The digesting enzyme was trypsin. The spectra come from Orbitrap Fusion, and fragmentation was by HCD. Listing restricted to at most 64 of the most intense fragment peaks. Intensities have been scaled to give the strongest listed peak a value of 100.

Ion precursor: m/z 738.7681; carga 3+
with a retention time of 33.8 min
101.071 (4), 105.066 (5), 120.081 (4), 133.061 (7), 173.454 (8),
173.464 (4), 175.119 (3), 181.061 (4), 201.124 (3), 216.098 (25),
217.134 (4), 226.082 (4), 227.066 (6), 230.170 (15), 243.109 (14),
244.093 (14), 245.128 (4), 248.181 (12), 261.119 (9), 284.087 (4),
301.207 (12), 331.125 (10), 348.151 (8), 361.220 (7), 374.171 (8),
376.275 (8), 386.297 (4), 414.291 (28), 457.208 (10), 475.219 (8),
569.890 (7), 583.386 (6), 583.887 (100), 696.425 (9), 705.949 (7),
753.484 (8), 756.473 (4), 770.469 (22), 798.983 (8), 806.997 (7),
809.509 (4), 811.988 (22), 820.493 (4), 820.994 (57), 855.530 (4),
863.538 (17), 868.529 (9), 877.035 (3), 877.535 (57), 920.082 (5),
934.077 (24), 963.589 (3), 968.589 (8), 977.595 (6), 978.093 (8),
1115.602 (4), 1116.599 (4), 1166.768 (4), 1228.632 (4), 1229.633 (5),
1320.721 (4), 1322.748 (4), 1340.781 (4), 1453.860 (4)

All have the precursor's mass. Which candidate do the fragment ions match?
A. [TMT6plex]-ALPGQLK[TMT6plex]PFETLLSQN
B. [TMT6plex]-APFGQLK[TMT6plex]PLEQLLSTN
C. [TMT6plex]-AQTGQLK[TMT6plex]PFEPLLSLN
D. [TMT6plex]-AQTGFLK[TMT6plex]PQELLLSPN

A, [TMT6plex]-ALPGQLK[TMT6plex]PFETLLSQN.

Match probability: 99%
Assigned peaks: 101.071 Imm-Q; 120.081 Imm-F; 133.061 y1; 201.124 int(LS); 216.098 int(SQ); 217.134 int(PF-CO); 230.170 tag ion; 243.109 y2-H2O; 244.093 y2-NH3; 245.128 int(PF); 261.119 y2; 301.207 b1; 331.125 y3-NH3; 348.151 y3; 374.171 int(PFE); 386.297 a2; 414.291 b2; 475.219 int(PFET); 583.887 b7^2+; 696.425 b5; 705.949 b9^2+; 753.484 int(PGQLK[TMT6plex]); 770.469 b10^2+; 809.509 b6; 811.988 b11-H2O^2+; 820.994 b11^2+; 868.529 b12-H2O^2+; 877.535 b12^2+; 934.077 b13^2+; 968.589 b14-H2O^2+; 977.595 b14^2+; 978.093 b14^2+ isotope; 1166.768 b7